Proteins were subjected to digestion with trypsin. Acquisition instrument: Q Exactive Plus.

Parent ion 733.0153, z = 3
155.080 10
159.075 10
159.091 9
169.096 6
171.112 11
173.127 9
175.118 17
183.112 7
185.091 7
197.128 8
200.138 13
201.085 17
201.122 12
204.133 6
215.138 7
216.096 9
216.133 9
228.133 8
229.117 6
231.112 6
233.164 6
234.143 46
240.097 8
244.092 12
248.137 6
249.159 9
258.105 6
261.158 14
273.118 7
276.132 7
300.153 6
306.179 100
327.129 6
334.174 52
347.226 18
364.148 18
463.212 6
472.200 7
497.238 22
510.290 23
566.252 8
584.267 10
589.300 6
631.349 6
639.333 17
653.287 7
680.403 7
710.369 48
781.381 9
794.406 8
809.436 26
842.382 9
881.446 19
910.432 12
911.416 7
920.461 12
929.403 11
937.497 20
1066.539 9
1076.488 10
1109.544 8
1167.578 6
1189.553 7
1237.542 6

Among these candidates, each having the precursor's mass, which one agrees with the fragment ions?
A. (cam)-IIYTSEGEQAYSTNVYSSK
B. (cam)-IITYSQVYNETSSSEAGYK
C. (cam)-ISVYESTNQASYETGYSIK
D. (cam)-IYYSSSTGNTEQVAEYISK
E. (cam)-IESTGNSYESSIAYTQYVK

Option D, (cam)-IYYSSSTGNTEQVAEYISK. Matching the b and y ions to the spectrum gives 2 for A, 2 for B, 3 for C, 13 for D and 2 for E.

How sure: very likely, 90%
Fragment assignments: 159.075: int TG, 171.112: b1+, 173.127: int IS-CO, 183.112: int IS-H2O, 200.138: int QV-CO, 201.085: int AE, 201.122: int IS, 216.096: int NT, 216.133: y2-H2O+, 228.133: int QV, 234.143: y2+, 240.097: int EQ-H2O, 258.105: int EQ, 273.118: int TGN, 300.153: int VAE, 306.179: a2+, 334.174: b2+, 347.226: y3+, 364.148: int AEY, 497.238: b3+, 510.290: y4+, 566.252: b4-H2O+, 584.267: b4+, 639.333: y5+, 653.287: b5-H2O+, 710.369: y6+, 809.436: y7+, 842.382: y16-NH3++, 920.461: y8-NH3+, 937.497: y8+, 1066.539: y9+, 1167.578: y10+